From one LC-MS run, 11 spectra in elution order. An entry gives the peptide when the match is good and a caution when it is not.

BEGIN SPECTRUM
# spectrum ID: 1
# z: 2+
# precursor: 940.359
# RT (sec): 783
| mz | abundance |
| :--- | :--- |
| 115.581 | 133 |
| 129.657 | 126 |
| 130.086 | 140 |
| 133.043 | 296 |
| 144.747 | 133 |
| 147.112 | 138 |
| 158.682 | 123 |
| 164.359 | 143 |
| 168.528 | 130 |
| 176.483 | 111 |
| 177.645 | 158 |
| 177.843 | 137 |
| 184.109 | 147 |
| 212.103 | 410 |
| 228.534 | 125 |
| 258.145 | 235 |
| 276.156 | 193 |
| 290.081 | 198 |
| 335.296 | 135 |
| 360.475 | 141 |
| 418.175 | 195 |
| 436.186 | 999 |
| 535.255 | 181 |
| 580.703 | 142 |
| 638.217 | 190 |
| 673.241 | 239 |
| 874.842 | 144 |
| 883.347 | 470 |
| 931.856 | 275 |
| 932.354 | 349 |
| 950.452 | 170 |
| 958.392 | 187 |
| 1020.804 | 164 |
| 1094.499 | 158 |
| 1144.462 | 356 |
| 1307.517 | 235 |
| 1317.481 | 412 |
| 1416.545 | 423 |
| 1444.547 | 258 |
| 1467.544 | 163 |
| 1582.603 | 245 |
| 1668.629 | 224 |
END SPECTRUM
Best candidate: NPSNC[+57.0215]YGEESNAVC[+57.0215]EK and a sodium ion in place of a proton (+21.982 Da), position not fixed by the fragments - 90%
What each peak is: 436.19 is y3, 883.35 is y15++, 1416.55 is a13, 212.10 is b2, 1144.46 is y10, 932.35 is parent-NH3++ isotope, 133.04 is imm(C(cam)), 931.86 is parent-NH3++, 1444.55 is b13, 1307.52 is y11, 258.15 is y2-H2O, 1668.63 is y14, 290.08 is int(C[+57.0215]E), 418.18 is y3-H2O, 276.16 is y2, 958.39 is y8, 535.26 is y4, 1467.54 is y12, 184.11 is a2, 874.84 is y15-NH3++, 130.09 is y1-NH3, 147.11 is y1

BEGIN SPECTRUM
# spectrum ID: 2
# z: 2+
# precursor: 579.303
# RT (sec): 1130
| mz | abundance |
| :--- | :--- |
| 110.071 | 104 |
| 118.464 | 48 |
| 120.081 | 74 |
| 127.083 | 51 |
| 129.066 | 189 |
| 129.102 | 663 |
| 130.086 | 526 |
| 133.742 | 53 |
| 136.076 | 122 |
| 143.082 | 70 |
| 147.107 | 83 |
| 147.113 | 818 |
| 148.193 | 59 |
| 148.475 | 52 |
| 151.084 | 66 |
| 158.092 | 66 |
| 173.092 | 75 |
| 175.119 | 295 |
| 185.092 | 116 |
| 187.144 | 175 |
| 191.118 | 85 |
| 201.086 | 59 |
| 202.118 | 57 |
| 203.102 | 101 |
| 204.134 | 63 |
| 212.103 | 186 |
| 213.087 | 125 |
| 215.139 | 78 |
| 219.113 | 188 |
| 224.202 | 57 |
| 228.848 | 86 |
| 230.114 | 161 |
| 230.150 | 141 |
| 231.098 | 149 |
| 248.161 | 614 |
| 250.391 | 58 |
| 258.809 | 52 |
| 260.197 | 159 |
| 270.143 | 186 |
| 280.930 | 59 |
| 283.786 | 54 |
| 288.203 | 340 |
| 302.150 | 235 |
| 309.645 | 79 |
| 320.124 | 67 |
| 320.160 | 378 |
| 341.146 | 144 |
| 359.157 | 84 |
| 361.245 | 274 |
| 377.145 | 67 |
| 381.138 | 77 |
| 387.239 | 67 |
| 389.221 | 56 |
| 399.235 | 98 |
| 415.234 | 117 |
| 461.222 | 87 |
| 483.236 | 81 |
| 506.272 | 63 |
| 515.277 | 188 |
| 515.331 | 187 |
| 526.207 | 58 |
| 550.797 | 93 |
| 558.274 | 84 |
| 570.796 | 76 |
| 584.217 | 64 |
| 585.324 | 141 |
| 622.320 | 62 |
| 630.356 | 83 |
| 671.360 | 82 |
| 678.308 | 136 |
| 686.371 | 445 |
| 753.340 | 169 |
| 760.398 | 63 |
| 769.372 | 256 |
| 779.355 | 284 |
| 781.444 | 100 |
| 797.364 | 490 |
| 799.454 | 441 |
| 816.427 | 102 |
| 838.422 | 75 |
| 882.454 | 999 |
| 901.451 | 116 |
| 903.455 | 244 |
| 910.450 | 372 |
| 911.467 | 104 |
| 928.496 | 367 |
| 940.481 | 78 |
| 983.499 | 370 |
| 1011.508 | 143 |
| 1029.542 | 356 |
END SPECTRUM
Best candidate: no reliable match

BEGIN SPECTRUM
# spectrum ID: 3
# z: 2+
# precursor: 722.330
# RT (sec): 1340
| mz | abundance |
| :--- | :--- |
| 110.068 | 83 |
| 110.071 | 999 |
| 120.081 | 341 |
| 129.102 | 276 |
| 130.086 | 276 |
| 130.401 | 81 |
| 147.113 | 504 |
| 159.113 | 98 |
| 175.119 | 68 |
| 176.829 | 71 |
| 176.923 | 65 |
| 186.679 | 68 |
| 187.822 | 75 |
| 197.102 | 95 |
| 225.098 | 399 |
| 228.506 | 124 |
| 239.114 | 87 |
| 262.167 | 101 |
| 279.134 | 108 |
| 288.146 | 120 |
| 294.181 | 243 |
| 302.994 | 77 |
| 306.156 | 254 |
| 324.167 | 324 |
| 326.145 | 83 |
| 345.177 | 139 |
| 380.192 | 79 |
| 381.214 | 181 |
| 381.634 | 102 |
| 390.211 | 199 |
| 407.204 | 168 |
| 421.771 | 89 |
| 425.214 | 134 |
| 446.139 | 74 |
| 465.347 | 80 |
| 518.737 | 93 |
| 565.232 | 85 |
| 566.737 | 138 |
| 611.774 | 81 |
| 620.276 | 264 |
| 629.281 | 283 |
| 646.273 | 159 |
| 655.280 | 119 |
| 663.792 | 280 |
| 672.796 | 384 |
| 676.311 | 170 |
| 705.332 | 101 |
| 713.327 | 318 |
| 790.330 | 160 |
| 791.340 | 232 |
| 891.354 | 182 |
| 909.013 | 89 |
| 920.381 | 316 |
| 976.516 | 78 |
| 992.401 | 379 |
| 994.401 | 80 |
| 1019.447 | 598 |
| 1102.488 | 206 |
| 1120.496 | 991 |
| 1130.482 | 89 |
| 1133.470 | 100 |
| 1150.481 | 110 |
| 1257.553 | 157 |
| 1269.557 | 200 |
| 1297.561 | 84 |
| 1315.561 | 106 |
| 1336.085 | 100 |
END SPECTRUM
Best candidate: VSHTVEDC[+57.0215]LSFK + a sodium ion in place of a proton (+21.982 Da) (site open) - 90%
What each peak is: 110.07 is imm(H), 1120.50 is y9, 1019.45 is y8, 147.11 is y1, 225.10 is int(SH), 672.80 is y11++, 120.08 is imm(F), 324.17 is b3, 713.33 is parent-H2O++, 920.38 is y7, 629.28 is y10++, 663.79 is y11-H2O++, 129.10 is y1-H2O, 130.09 is y1-NH3, 620.28 is y10-H2O++, 306.16 is b3-H2O, 294.18 is y2, 791.34 is y6, 1102.49 is y9-H2O, 1269.56 is a11, 381.21 is y3, 407.20 is b4-H2O, 790.33 is b7, 1257.55 is y10, 566.74 is b10-H2O++, 425.21 is b4, 1150.48 is b10, 159.11 is a2, 197.10 is int(SH-CO), 239.11 is int(HT), 1297.56 is b11, 326.15 is int(SHT)

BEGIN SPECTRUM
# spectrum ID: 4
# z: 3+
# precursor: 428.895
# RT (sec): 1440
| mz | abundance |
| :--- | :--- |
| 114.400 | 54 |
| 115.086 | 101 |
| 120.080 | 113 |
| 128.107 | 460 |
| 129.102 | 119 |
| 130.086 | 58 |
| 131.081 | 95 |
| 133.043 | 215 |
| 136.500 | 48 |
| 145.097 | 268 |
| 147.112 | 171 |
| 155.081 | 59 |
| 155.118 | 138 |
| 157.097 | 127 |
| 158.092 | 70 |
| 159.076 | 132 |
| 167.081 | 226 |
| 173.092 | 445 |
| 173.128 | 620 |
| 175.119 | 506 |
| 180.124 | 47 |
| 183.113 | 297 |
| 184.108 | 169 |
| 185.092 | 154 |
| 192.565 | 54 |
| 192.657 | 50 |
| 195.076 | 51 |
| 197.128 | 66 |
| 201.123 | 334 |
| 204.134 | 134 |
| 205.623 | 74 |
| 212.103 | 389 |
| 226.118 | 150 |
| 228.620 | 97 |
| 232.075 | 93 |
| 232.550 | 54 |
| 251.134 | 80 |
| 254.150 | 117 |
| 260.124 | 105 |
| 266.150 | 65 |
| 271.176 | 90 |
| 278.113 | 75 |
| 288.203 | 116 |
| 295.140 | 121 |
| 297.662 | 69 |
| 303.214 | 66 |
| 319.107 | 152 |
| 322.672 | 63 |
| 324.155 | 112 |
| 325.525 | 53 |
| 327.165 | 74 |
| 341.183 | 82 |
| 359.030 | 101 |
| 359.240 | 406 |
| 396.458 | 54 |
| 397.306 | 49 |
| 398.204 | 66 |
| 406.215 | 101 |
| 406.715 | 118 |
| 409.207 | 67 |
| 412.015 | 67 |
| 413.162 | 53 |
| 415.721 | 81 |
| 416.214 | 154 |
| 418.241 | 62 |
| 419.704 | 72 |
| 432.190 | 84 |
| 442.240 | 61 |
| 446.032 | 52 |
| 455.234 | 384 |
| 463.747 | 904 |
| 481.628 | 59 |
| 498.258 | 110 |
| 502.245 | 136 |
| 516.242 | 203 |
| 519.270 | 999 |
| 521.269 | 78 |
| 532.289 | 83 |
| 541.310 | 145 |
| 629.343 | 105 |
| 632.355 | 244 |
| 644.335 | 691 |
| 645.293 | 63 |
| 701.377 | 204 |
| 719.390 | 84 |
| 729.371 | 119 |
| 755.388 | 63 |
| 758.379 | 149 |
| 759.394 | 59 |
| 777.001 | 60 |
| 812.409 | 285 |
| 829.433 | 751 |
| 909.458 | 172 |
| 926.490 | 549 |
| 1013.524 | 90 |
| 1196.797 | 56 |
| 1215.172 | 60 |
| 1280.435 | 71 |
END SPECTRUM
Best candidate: VTASPQS[-18.0106]LC[+57.0215]ALR - 90%
What each peak is: 519.27 is y4, 463.75 is y8++, 829.43 is y7, 173.13 is a2, 926.49 is y8, 175.12 is y1, 173.09 is int(TA), 359.24 is y3, 455.23 is y8-NH3++, 201.12 is b2, 183.11 is b2-H2O, 812.41 is y7-NH3, 145.10 is int(TA-CO), 632.36 is y5, 167.08 is int(SP-H2O), 133.04 is imm(C(cam)), 701.38 is y6, 909.46 is y8-NH3, 185.09 is int(SP), 226.12 is int(PQ), 502.25 is y4-NH3, 159.08 is int(AS), 157.10 is int(SP-CO), 295.14 is int(PQS[-18.0106]), 254.15 is b3-H2O, 288.20 is y2, 498.26 is y9-H2O++, 260.12 is int(TAS), 406.22 is y7-H2O++, 131.08 is int(AS-CO), 232.08 is int(C[+57.0215]A), 1013.52 is y9, 271.18 is y2-NH3, 341.18 is b4-H2O, 158.09 is y1-NH3, 155.08 is int(TA-H2O), 180.12 is y3++

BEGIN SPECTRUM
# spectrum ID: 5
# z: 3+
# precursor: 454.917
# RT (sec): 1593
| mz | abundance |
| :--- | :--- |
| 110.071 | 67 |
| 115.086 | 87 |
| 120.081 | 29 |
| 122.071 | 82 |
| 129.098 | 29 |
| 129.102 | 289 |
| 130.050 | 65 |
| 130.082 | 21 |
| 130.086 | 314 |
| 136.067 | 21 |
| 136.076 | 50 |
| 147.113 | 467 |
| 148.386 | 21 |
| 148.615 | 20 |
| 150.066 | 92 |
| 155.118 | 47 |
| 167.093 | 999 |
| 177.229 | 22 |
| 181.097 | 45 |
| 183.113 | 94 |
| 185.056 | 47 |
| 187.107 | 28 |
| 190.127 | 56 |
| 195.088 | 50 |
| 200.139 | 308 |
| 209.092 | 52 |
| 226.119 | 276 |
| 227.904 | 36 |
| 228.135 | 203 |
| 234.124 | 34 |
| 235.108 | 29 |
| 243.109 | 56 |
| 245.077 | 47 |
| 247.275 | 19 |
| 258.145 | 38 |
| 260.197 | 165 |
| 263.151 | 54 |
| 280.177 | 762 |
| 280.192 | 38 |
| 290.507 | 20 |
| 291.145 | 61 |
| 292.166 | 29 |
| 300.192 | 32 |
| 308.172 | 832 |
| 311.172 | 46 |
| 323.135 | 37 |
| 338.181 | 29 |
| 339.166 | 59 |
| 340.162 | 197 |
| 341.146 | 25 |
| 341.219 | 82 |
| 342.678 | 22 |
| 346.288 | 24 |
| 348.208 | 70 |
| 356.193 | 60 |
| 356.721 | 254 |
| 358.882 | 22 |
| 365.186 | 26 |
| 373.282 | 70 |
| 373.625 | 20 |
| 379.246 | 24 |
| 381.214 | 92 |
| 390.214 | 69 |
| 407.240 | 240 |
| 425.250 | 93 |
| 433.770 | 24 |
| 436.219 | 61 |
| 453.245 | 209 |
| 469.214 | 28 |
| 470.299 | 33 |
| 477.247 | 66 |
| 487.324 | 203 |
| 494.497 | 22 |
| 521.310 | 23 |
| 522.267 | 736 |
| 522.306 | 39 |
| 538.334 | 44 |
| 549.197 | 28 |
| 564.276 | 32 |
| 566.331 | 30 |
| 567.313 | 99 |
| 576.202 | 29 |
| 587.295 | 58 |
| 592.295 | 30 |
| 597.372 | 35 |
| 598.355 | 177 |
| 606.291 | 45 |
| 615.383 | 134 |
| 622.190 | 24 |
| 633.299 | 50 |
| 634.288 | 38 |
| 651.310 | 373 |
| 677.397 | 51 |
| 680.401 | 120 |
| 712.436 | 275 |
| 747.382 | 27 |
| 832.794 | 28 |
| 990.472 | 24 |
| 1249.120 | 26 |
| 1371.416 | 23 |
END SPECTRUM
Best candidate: H[+57.0215]LVDEPQNLIK - 45% / [+57.0215]-HLVDEPQNLIK - 45%
The fragments leave the site open.
What each peak is, taking the likeliest candidate: 167.09 is a1, 308.17 is b2, 280.18 is a2, 522.27 is b4, 147.11 is y1, 651.31 is b5, 130.09 is y1-NH3, 200.14 is int(NL-CO), 129.10 is y1-H2O, 226.12 is int(PQ), 712.44 is y6, 356.72 is y6++, 407.24 is b3, 453.25 is int(PQNL), 228.14 is int(NL), 487.32 is y4, 340.16 is int(PQN), 598.36 is y5-NH3, 260.20 is y2, 615.38 is y5, 341.22 is int(NLI), 348.21 is y6-NH3++, 373.28 is y3, 110.07 is imm(H), 356.19 is int(QNL), 243.11 is int(QN), 633.30 is b5-H2O, 245.08 is int(DE), 470.30 is y4-NH3, 566.33 is int(PQNLI), 990.47 is b8, 379.25 is a3

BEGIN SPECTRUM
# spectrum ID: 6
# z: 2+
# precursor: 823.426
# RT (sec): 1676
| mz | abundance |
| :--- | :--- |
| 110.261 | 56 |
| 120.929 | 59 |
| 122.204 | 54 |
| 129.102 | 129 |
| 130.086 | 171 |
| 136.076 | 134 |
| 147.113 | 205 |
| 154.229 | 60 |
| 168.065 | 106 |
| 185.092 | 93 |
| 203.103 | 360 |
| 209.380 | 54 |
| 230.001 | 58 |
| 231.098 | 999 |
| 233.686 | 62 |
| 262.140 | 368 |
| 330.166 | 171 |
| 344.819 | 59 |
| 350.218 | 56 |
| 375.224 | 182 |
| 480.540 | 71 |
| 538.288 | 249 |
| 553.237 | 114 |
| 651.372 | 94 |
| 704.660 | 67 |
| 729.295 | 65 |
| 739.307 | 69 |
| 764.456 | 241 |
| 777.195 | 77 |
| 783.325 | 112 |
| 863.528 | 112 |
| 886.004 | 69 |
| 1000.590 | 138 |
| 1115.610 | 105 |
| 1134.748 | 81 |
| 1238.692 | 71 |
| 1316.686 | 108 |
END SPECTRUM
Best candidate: TEVSNN[+0.9840]HVLIYLDK - 95%
What each peak is: 231.10 is b2, 262.14 is y2, 203.10 is a2, 538.29 is y4, 764.46 is y6, 147.11 is y1, 375.22 is y3, 330.17 is b3, 130.09 is y1-NH3, 1000.59 is y8, 136.08 is imm(Y), 129.10 is y1-H2O, 783.33 is b7, 863.53 is y7, 1316.69 is y11, 1115.61 is y9, 651.37 is y5, 350.22 is int(HVL)

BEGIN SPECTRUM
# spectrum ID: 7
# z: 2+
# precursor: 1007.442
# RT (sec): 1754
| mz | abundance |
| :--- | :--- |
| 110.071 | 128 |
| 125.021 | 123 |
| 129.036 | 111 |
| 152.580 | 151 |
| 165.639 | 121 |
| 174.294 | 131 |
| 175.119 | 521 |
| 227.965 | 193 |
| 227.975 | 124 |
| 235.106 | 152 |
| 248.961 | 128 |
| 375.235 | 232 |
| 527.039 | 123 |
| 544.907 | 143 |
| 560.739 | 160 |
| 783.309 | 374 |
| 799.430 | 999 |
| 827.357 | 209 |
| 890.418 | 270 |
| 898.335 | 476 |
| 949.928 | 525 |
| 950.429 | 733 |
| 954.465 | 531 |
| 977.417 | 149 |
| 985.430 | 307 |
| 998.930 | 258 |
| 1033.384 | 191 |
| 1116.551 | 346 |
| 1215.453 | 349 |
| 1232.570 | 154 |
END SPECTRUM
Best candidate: DFVHFDDTSEPPTETVR with a sodium ion in place of a proton (+21.982 Da) (unlocalised) - 40%
What each peak is: 799.43 is y7, 175.12 is y1, 898.34 is b7, 783.31 is b6, 1215.45 is b10, 1116.55 is y10, 998.93 is parent-NH3++, 375.24 is y3, 110.07 is imm(H)

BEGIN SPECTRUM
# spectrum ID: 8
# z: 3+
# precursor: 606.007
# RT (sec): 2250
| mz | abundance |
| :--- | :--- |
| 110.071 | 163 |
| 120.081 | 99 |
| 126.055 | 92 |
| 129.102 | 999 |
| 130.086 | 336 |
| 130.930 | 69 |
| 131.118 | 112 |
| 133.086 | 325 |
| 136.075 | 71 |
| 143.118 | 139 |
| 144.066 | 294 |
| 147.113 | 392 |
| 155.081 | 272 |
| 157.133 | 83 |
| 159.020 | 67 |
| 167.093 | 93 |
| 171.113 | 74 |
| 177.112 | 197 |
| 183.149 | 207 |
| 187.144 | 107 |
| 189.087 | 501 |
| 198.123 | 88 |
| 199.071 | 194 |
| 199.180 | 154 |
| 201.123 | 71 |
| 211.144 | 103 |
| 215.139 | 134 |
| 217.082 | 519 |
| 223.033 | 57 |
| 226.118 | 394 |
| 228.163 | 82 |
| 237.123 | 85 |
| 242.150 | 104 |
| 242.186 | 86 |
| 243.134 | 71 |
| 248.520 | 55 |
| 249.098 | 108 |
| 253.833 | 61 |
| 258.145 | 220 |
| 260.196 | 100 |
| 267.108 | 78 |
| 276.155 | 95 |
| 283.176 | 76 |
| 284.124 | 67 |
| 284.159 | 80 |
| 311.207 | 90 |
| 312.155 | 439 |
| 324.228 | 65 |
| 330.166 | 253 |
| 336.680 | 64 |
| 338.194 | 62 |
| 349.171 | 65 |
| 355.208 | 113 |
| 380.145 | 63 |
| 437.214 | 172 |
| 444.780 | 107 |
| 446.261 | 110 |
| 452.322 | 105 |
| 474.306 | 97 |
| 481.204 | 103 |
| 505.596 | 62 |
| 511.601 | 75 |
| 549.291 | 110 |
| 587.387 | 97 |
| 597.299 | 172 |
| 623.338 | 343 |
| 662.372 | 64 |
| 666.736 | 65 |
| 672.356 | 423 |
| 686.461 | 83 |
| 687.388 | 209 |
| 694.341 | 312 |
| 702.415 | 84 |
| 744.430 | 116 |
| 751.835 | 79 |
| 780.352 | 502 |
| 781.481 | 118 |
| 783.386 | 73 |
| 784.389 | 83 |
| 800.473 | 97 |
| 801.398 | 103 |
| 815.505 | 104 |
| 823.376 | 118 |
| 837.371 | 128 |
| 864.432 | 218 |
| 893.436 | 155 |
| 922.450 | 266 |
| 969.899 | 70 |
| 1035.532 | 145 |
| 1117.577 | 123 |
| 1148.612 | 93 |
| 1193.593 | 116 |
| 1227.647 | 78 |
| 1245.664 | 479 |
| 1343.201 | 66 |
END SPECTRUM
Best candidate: DTIIKPLLVEPEGLEK with a sodium ion in place of a proton (+21.982 Da) (unlocalised) - 90%
What each peak is: 129.10 is y1-H2O, 217.08 is b2, 189.09 is a2, 1245.66 is y11, 312.16 is b3-H2O, 672.36 is y6, 147.11 is y1, 623.34 is y11++, 130.09 is y1-NH3, 922.45 is y8, 330.17 is b3, 258.15 is y2-H2O, 687.39 is y12++, 199.07 is b2-H2O, 1035.53 is y9, 823.38 is y7, 781.48 is b7, 446.26 is y4, 452.32 is int(IIKP), 800.47 is y14++, 276.16 is y2, 1148.61 is y10, 284.12 is int(PEG), 324.23 is int(PLL), 336.68 is y6++

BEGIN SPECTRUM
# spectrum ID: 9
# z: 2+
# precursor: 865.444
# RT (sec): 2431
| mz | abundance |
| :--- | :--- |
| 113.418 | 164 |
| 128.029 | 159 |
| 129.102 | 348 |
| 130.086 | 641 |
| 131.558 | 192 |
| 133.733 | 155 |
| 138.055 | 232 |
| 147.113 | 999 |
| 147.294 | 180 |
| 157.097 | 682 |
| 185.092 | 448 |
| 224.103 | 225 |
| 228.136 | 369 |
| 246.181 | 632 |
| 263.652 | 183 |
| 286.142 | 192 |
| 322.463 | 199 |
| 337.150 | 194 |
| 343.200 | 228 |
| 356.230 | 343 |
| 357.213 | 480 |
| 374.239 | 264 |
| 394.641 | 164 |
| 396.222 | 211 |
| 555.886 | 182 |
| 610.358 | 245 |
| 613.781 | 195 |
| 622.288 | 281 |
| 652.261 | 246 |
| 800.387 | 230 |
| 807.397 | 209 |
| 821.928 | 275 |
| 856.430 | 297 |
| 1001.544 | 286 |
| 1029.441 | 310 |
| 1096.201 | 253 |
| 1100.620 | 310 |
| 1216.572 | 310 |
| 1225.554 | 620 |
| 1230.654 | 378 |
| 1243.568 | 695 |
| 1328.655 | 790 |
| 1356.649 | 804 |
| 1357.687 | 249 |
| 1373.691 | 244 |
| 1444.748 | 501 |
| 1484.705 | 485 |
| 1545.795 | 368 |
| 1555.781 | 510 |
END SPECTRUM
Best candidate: SPTSQEVMFLTIQVK with a sodium ion in place of a proton (+21.982 Da); the site is not settled - 90%
What each peak is: 147.11 is y1, 1356.65 is b12, 1328.66 is a12, 1243.57 is b11, 157.10 is a2, 130.09 is y1-NH3, 246.18 is y2, 1225.55 is b11-H2O, 1444.75 is y12, 1484.71 is b13, 357.21 is y3-NH3, 185.09 is b2, 228.14 is int(QV), 1545.80 is y13, 129.10 is y1-H2O, 356.23 is y3-H2O, 1029.44 is b9, 856.43 is parent-H2O++, 821.93 is y14++, 374.24 is y3, 652.26 is b6, 343.20 is int(TIQ), 286.14 is b3

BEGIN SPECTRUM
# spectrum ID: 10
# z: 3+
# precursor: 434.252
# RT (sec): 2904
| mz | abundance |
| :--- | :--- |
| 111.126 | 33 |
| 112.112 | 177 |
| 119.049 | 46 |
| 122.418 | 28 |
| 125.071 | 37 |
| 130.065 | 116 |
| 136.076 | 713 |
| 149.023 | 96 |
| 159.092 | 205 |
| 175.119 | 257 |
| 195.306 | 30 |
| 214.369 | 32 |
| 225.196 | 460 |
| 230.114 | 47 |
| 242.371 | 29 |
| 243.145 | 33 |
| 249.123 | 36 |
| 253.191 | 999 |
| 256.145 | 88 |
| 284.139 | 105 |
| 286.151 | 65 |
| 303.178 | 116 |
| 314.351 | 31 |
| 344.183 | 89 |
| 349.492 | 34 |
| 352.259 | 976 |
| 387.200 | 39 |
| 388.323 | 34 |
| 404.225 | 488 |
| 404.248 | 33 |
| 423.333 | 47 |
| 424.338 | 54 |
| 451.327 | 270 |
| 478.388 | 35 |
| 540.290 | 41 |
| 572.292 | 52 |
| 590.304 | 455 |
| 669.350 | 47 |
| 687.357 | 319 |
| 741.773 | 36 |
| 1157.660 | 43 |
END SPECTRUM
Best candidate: [+26.0157]-LLVVYPWTQR - 90%
What each peak is: 253.19 is b2, 352.26 is b3, 136.08 is imm(Y), 404.23 is y3, 225.20 is a2, 590.30 is y4, 687.36 is y5, 451.33 is b4, 175.12 is y1, 159.09 is imm(W), 112.11 is a1, 303.18 is y2, 284.14 is int(PW), 344.18 is y5++, 256.15 is int(PW-CO), 286.15 is y2-NH3, 572.29 is y4-H2O, 230.11 is int(TQ), 669.35 is y5-H2O, 423.33 is a4, 387.20 is y3-NH3

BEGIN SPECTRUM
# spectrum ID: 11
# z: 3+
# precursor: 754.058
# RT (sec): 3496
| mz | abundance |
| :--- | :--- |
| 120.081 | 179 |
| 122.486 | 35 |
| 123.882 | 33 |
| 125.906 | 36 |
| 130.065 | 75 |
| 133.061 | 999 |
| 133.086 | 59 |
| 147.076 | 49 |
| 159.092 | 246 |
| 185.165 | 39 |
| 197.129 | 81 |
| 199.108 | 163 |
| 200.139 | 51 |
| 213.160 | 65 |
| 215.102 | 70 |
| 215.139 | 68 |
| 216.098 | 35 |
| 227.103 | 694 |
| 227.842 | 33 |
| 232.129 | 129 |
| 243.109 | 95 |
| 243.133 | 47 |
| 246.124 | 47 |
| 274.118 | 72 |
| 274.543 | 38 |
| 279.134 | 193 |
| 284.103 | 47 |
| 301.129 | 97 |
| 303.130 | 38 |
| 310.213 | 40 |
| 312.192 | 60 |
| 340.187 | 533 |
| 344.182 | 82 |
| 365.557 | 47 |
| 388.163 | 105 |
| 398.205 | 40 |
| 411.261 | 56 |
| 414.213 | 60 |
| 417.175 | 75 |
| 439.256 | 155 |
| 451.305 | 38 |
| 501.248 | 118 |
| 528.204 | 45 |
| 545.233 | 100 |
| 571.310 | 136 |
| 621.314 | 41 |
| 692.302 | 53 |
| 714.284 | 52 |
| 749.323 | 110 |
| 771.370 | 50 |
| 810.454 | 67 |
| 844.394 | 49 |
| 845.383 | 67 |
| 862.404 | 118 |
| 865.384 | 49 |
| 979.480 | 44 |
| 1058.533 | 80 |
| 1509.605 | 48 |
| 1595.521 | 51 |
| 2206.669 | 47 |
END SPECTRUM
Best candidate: SSQNQFGILTLSWNIPELVN - 90%
What each peak is: 133.06 is y1, 340.19 is int(IPE), 159.09 is imm(W), 120.08 is imm(F), 439.26 is int(PELV), 571.31 is y5, 232.13 is y2, 862.40 is b8, 501.25 is int(LSWN), 749.32 is b7, 388.16 is int(SWN), 545.23 is b5, 1058.53 is b10-H2O, 417.18 is b4, 215.10 is y2-NH3, 845.38 is b8-NH3, 414.21 is int(WNI), 692.30 is b6, 844.39 is b8-H2O, 147.08 is a2, 528.20 is b5-NH3, 303.13 is b3

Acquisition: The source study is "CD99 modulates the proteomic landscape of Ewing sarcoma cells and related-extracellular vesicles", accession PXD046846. The sample analysed here came from Homo sapiens. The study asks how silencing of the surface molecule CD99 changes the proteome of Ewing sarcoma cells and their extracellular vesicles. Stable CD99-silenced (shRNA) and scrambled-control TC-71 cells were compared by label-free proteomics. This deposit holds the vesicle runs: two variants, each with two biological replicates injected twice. Vesicles precipitated from 24 h conditioned medium (vesicle-depleted serum) with ExoQuick-TC, desalted, RIPA lysis, acetone precipitation, reduction/alkylation, trypsin digestion; C18 UHPLC, Q Exactive Plus, positive mode, data-dependent top 10 HCD, label-free MaxQuant quantification. The sample: strain: TC-71; material: extracellular vesicles from cell culture medium; health: Ewing sarcoma; medium: IMDM with 10% vesicle-depleted fetal bovine serum; time: 24 h conditioning; extract: RIPA lysate, tryptic digest. Enzyme: trypsin.